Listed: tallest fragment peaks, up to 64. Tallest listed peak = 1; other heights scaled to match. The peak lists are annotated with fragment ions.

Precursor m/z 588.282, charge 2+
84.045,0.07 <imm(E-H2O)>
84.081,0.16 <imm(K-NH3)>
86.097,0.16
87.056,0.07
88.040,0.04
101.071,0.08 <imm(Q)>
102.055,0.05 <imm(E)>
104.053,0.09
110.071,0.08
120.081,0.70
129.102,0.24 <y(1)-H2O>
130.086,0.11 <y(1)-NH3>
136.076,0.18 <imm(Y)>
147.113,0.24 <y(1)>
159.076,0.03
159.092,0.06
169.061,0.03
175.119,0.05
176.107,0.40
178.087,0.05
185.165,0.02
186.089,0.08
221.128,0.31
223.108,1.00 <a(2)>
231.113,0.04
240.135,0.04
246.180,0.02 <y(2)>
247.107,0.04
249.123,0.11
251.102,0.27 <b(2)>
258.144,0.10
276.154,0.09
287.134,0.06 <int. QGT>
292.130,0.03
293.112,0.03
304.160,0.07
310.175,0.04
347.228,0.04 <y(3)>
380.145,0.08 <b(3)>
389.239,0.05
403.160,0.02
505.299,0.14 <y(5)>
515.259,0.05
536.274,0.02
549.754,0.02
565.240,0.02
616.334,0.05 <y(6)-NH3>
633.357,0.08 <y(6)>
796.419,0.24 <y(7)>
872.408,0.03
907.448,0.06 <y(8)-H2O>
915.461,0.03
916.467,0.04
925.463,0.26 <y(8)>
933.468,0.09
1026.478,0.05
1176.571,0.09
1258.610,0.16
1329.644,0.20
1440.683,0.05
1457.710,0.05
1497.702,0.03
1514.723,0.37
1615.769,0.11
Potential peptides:
1. SYEYQGTTVK, probability 0.99
PTMs: none | Formula: C52H78N12O19 | Calculated monoisotopic mass: 1174.5506 Da | Intensity explained: 45% | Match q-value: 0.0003 | Species: Nematostella vectensis

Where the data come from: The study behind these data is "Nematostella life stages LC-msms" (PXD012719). Sample from Nematostella vectensis. Digested with trypsin. The spectra were recorded on Q Exactive. Note that fragments of known charge are reported as if singly charged.